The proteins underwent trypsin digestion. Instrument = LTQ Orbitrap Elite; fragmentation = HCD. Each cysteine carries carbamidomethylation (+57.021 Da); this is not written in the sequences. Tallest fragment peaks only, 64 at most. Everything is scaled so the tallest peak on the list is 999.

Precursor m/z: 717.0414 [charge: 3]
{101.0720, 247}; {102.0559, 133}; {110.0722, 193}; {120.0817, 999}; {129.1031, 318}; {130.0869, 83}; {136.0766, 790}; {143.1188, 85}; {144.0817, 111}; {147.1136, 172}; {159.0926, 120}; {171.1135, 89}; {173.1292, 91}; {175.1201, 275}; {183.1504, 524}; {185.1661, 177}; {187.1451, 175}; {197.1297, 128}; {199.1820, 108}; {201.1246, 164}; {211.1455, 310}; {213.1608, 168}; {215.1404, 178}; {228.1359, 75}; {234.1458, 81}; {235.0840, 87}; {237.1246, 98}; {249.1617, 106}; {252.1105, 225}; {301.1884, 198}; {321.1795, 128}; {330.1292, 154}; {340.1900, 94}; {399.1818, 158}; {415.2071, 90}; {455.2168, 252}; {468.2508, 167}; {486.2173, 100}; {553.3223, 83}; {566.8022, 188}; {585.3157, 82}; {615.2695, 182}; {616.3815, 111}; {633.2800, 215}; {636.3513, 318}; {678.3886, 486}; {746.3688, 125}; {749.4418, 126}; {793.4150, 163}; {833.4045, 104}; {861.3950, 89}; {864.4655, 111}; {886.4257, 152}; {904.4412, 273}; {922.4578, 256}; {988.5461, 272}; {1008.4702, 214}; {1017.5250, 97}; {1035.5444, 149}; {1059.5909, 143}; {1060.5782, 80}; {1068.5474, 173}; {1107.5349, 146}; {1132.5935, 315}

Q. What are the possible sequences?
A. NHFSFITGLPLEDPIFSSK, secure, 99%

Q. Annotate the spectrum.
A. 147.1136 is y1 | 234.1458 is y2 | 321.1795 is y3 | 468.2508 is y4 | 678.3886 is y6 | 793.4150 is y7 | 922.4578 is y8 | 1035.5444 is y9 | 1132.5935 is y10 | 566.8022 is y10 2+ | 252.1105 is b2 | 399.1818 is b3 | 486.2173 is b4 | 633.2800 is b5 | 746.3688 is b6 | 904.4412 is b8 | 1017.5250 is b9 | 129.1031 is y1-H2O | 130.0869 is y1-NH3 | 235.0840 is b2-NH3 | 615.2695 is b5-H2O | 415.2071 is b7-H2O 2+ | 886.4257 is b8-H2O | 143.1188 is internal GL-CO | 171.1135 is internal GL | 183.1504 is internal LP-CO | 187.1451 is internal IT-CO | 197.1297 is internal IT-H2O | 211.1455 is internal LP | 215.1404 is internal IT | 340.1900 is internal PLE | 455.2168 is internal PLED | 102.0559 is Imm-E | 110.0722 is Imm-H | 120.0817 is Imm-F

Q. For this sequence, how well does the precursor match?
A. By calculation the m/z is 717.0370, which means an error of +6.1 ppm.